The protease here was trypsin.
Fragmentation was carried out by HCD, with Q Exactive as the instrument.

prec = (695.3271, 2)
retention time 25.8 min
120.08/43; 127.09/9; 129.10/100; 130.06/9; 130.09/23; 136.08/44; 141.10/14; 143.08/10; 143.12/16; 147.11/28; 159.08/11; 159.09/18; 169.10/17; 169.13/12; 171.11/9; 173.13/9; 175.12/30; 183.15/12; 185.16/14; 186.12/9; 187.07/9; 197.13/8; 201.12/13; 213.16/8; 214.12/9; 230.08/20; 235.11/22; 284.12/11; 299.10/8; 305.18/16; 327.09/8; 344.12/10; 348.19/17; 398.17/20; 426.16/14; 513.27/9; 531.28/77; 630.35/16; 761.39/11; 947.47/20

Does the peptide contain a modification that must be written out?
No, nothing to report.

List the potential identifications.
GGDNVWMVPEGTK 99%

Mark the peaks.
y1-H2O (129.10) | y5 (531.28) | y1 (147.11) | y1-NH3 (130.09) | y8 (947.47) | b3 (230.08) | immonium W (159.09) | y3 (305.18) | y6 (630.35) | b5-NH3 (426.16) | y7 (761.39) | int PEG (284.12) | b4 (344.12) | y5-H2O (513.27) | b4-NH3 (327.09)